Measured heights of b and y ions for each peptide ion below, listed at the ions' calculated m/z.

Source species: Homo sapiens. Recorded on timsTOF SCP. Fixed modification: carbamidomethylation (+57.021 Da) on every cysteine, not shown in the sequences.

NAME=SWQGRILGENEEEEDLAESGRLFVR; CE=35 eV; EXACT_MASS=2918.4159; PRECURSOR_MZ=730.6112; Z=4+
│ M/Z │ rel_int │ annotation │
│ 274.119 │ 46 │ b2 │
│ 402.177 │ 59 │ b3 │
│ 517.791 │ 85 │ y9^2 │
│ 534.340 │ 52 │ y4 │
│ 571.291 │ 66 │ b10^2 │
│ 574.333 │ 69 │ y10^2 │
│ 615.300 │ 33 │ b5 │
│ 631.846 │ 100 │ y11^2 │
│ 635.812 │ 55 │ b11^2 │
│ 696.367 │ 93 │ y12^2 │
│ 728.384 │ 40 │ b6 │
│ 760.889 │ 73 │ y13^2 │
│ 825.410 │ 59 │ y14^2 │
│ 841.468 │ 36 │ b7 │
│ 898.489 │ 27 │ b8 │
│ 1027.532 │ 30 │ b9 │
│ 1039.985 │ 45 │ y18^2 │
//

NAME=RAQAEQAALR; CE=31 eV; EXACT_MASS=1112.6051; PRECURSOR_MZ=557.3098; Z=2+
│ M/Z │ rel_int │ annotation │
│ 427.241 │ 53 │ b4 │
│ 556.284 │ 38 │ b5 │
│ 558.336 │ 70 │ y5 │
│ 684.342 │ 93 │ b6 │
│ 755.379 │ 100 │ b7 │
│ 758.416 │ 70 │ y7 │
│ 826.417 │ 63 │ b8 │
│ 886.474 │ 31 │ y8 │
│ 939.501 │ 98 │ b9 │
│ 957.511 │ 76 │ y9 │
//

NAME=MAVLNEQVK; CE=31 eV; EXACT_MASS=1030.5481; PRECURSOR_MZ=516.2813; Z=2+
│ M/Z │ rel_int │ annotation │
│ 203.085 │ 19 │ b2 │
│ 246.181 │ 13 │ y2 │
│ 302.153 │ 19 │ b3 │
│ 374.240 │ 19 │ y3 │
│ 415.237 │ 25 │ b4 │
│ 503.282 │ 30 │ y4 │
│ 617.325 │ 66 │ y5 │
│ 658.323 │ 11 │ b6 │
│ 730.409 │ 100 │ y6 │
│ 786.381 │ 10 │ b7 │
│ 829.478 │ 38 │ y7 │
│ 900.515 │ 67 │ y8 │
//

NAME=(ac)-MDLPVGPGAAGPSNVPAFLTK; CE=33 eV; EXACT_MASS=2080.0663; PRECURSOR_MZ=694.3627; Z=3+
│ M/Z │ rel_int │ annotation │
│ 289.085 │ 45 │ b2 │
│ 402.169 │ 68 │ b3 │
│ 499.222 │ 72 │ b4 │
│ 508.313 │ 30 │ y4 │
│ 537.303 │ 66 │ y10^2 │
│ 655.312 │ 46 │ b6 │
│ 676.403 │ 37 │ y6 │
│ 742.399 │ 81 │ y16^2 │
│ 752.365 │ 100 │ b7 │
│ 809.386 │ 64 │ b8 │
│ 840.459 │ 71 │ y18^2 │
│ 880.423 │ 33 │ b9 │
│ 897.001 │ 57 │ y19^2 │
│ 1073.599 │ 42 │ y10 │
│ 1201.658 │ 38 │ y12 │
│ 1272.695 │ 7 │ y13 │
//